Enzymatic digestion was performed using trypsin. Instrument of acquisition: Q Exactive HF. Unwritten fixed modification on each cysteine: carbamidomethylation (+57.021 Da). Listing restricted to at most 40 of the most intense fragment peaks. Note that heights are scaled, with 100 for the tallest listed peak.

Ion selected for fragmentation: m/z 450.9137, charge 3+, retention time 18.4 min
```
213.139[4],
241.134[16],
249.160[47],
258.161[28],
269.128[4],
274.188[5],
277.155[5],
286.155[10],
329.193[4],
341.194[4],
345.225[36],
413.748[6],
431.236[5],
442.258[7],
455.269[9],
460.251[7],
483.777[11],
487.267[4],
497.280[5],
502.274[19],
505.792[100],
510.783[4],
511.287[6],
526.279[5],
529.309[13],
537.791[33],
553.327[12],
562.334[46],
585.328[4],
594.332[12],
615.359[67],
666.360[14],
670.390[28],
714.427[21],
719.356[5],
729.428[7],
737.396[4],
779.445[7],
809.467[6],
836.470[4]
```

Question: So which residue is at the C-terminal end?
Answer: Arginine, symbol R.

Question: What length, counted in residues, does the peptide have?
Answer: 11 residues.

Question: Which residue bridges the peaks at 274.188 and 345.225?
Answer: The gap comes to 71.037. The residue that fits is alanine (A), residue mass 71.037.

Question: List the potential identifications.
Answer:
1. YLTM[Oxidation]RPIDAVR (near certain)

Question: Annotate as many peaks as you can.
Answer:
- a2, 249.160
- y2, 274.188
- b2, 277.155
- y3, 345.225
- y7^2+, 413.748
- y8-CH4SO^2+, 455.269
- y4, 460.251
- y8^2+, 487.267
- y9-CH4SO^2+, 505.792
- y9^2+, 537.791
- y10-CH4SO^2+, 562.334
- y10-H2O^2+, 585.328
- y10^2+, 594.332
- y6, 670.390
- y7-NH3, 809.467
Looks chimeric with: WVLAQQR, charge 2, m/z 450.76; its peaks: b2 286.155, y3 431.236, y4 502.274, y5 615.359, y6 714.427